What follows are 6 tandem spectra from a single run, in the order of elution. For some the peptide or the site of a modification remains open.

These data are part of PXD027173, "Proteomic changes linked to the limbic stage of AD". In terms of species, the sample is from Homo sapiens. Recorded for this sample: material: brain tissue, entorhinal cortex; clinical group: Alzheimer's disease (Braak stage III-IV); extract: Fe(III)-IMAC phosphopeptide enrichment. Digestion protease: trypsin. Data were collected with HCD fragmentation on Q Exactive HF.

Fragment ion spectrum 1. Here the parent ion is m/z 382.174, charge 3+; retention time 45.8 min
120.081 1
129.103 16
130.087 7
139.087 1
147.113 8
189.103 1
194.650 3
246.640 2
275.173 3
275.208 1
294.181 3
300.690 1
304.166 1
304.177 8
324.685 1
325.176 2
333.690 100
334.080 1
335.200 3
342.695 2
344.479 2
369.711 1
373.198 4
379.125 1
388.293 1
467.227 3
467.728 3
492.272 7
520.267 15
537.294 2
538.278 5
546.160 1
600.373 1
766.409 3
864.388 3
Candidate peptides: {"IPS[+79.9663]S[+79.9663]PDLKK": 0.90}
Elemental formula: C44H79N11O20P2 | Bonds covered: 5 of 8 | From protein: Potassium voltage-gated channel subfamily A member 2 (KCNA2, P16389) | Organism: Homo sapiens | Precursor neutral mass: 1143.500 Da
Matched peaks:
y1-H2O	129.10
y1-NH3	130.09
y1	147.11
y3^2+	194.65
y2	275.21
y5^2+	300.69
y6-H3PO4^2+	335.20
y8^3+	344.48
y3	388.29
y8-H3PO4^2+	467.23
y5	600.37

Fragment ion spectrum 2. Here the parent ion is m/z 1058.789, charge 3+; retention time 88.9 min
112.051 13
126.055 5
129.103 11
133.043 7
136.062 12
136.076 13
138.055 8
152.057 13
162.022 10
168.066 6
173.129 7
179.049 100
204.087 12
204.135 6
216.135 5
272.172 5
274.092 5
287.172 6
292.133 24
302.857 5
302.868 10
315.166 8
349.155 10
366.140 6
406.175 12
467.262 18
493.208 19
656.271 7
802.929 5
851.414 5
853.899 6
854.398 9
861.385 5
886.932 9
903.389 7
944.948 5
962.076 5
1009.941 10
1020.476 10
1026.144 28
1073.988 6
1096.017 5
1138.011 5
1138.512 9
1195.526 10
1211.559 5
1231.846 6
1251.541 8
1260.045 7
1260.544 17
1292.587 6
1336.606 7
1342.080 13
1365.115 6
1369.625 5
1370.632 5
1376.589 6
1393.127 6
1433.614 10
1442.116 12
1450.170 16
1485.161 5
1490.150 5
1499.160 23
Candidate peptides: {"KSPAT[+79.9663]PQAKPDGVTATAADEEEDEYSGGLC[+57.0215]": 0.75, "KS[+79.9663]PATPQAKPDGVTATAADEEEDEYSGGLC[+57.0215]": 0.15}
The site of the modification is ambiguous.
From protein: Gamma-soluble NSF attachment protein (NAPG, Q99747) | Organism: Homo sapiens | Precursor neutral mass: 3173.345 Da
Matched peaks for the leading candidate:
Imm-C(cam)	133.04
Imm-Y	136.08
y1	179.05
b2	216.14
y2	292.13
internal ATAA	315.17
y3	349.16
y4	406.18
b5-H3PO4	467.26
y5	493.21
y6	656.27
b17^2+	851.41
b8	861.39
b18^2+	886.93
b22^2+	1138.01
b22^2+ 13C	1138.51
b23^2+	1195.53
b24-NH3^2+	1251.54
b24^2+	1260.05
b24^2+ 13C	1260.54
b25-H3PO4^2+	1292.59
b26-NH3^2+	1376.59
b28-H3PO4^2+	1393.13
b28-NH3^2+	1433.61
b28^2+	1442.12
b29-NH3^2+	1490.15

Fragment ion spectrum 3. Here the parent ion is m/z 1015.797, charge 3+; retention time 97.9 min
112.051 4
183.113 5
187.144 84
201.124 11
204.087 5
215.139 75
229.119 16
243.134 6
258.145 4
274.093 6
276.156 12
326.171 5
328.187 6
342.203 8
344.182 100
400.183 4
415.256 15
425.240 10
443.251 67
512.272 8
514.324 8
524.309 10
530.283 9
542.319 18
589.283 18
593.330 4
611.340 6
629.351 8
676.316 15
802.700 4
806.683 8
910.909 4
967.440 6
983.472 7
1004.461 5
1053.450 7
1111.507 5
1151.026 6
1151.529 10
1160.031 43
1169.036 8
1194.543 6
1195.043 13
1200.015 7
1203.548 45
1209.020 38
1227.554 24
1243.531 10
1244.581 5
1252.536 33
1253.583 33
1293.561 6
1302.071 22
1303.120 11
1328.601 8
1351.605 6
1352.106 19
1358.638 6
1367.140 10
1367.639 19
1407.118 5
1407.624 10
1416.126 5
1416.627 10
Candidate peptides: {"TLEVVSPSQSVTGS[+79.9663]AGHTPYYQSPTDEK": 0.40, "TLEVVSPSQSVT[+79.9663]GSAGHTPYYQSPTDEK": 0.25, "TLEVVSPSQS[+79.9663]VTGSAGHTPYYQSPTDEK": 0.10, "TLEVVSPSQSVTGSAGHT[+79.9663]PYYQSPTDEK": 0.10}
The site of the modification is ambiguous.
From protein: Microtubule-associated protein 1B (MAP1B, P46821) | Organism: Homo sapiens | Precursor neutral mass: 3044.369 Da
Matched peaks for the leading candidate:
internal VT-H2O	183.11
a2	187.14
internal VT	201.12
b2	215.14
internal EV	229.12
internal LE	243.13
y2-H2O	258.15
y2	276.16
b3-H2O	326.17
internal EVV	328.19
internal LEV	342.20
b3	344.18
internal SPSQ	400.18
a4	415.26
b4-H2O	425.24
b4	443.25
a5	514.32
b5-H2O	524.31
b5	542.32
y5	589.28
b6-H2O	611.34
b6	629.35
y6	676.32
y17-H3PO4^2+	910.91
y8	967.44
y21-H3PO4^2+	1111.51
y22-H3PO4^2+	1160.03
y22-H2O^2+	1200.02
y23-H3PO4^2+	1203.55
y22^2+	1209.02
y10	1227.55
y23-H2O^2+	1243.53
y23^2+	1252.54
y24-NH3^2+	1293.56
y24^2+	1302.07
y11	1328.60
y25^2+	1351.61
y26-H3PO4^2+	1367.14
y26-H3PO4^2+ 13C	1367.64
y26-H2O^2+	1407.12
y26-NH3^2+	1407.62
y26^2+	1416.13
y26^2+ 13C	1416.63

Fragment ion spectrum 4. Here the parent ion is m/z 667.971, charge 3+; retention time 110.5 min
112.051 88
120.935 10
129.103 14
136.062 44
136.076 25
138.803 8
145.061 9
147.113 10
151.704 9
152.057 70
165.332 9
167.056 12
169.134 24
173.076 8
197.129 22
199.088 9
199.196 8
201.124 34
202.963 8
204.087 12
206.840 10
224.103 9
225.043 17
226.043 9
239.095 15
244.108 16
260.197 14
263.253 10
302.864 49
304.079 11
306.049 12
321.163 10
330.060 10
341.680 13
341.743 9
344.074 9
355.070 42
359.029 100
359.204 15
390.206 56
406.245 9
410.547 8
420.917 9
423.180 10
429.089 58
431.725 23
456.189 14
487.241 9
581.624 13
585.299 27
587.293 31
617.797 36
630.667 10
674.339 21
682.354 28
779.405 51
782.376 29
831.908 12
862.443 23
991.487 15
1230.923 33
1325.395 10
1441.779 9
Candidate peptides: {"GSPVSEIGWET[+79.9663]PPPESPR": 0.99}
Elemental formula: C85H129N22O32P | Bonds covered: 5 of 17 | From protein: Beta-1-syntrophin (SNTB1, Q13884) | Organism: Homo sapiens | Precursor neutral mass: 2000.891 Da
Matched peaks:
b2	145.06
b3-H2O	224.10
y6^2+	341.68
y3	359.20
y7^2+	390.21
y8-H3PO4^2+	431.73
y5	585.30
y11-H3PO4^2+	617.80
y12-H3PO4^2+	674.34
y6	682.35
y7	779.41
y14-H3PO4^2+	782.38
y15-H3PO4^2+	831.91
y8-H3PO4	862.44
y9-H3PO4	991.49

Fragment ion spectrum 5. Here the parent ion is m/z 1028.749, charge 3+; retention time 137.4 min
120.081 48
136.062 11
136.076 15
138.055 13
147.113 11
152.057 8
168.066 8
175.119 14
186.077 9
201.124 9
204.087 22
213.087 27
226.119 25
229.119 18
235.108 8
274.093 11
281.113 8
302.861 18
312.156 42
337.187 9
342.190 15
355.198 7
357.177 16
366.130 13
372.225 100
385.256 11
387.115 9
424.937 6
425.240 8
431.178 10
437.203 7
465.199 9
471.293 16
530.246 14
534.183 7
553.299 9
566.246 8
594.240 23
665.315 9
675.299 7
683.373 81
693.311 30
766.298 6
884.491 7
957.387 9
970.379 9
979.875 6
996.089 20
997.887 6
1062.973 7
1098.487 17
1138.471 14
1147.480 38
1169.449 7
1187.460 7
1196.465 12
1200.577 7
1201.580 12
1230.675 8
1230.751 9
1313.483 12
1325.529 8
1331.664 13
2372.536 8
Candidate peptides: {"YSDVEVPASVTGYSFAS[+79.9663]DGDSGTC[+57.0215]S[+79.9663]PLR": 0.65, "YSDVEVPASVTGYSFAS[+79.9663]DGDS[+79.9663]GTC[+57.0215]SPLR": 0.10, "YSDVEVPASVTGYSFAS[+79.9663]DGDSGT[+79.9663]C[+57.0215]SPLR": 0.10, "YSDVEVPASVTGYSFASDGDS[+79.9663]GTC[+57.0215]S[+79.9663]PLR": 0.05}
The site of the modification is ambiguous.
From protein: Alpha-adducin (ADD1, P35611) | Organism: Homo sapiens | Precursor neutral mass: 3083.225 Da
Matched peaks for the leading candidate:
Imm-F	120.08
Imm-Y	136.08
y1	175.12
internal VPAS	355.20
b3	366.13
y3	385.26
internal VEVP	425.24
internal SDVE	431.18
a4	437.20
b4	465.20
a5	566.25
b5	594.24
a6	665.32
b6-H2O	675.30
b6	693.31
y14-H3PO4^2+	766.30
y8	957.39
y18-H3PO4^2+	970.38
precursor-H3PO4^3+	996.09
y22-H3PO4^2+	1147.48
y22-H2O^2+	1187.46
y22^2+	1196.47
y12-H3PO4	1313.48

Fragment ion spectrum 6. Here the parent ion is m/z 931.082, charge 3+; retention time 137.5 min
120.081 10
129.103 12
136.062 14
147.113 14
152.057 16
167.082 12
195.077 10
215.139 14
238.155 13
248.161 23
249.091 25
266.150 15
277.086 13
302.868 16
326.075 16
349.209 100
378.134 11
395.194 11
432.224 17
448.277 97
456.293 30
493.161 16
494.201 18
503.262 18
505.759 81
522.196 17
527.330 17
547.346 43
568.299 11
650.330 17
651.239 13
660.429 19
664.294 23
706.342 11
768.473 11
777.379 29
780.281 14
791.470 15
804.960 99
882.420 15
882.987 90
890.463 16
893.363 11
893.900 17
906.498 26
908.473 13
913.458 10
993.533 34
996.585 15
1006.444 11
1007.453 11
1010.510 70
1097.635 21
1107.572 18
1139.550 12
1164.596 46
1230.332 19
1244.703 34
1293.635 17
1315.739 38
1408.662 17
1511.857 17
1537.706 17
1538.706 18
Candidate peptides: {"ASS[+79.9663]PVEELLTM[+15.9949]EDEGNSDMLVVTTK": 0.80, "AS[+79.9663]SPVEELLTM[+15.9949]EDEGNSDMLVVTTK": 0.20}
The site of the modification is ambiguous.
From protein: Tax1-binding protein 1 (TAX1BP1, Q86VP1) | Organism: Homo sapiens | Precursor neutral mass: 2790.224 Da
Matched peaks for the leading candidate:
y1-H2O	129.10
y1	147.11
y2	248.16
b3	326.08
y3	349.21
internal TM[+15.9949]E	378.13
y4	448.28
internal TM[+15.9949]ED	493.16
a5	494.20
b5	522.20
y5	547.35
internal PVEEL	568.30
b6	651.24
y6	660.43
b7	780.28
y7	791.47
b8	893.36
y8	906.50
b9-H3PO4	908.47
y9	993.53
b9	1006.44
b9 13C	1007.45
y10	1107.57
y11	1164.60
y12	1293.64
y13	1408.66
y14	1537.71
y14 13C	1538.71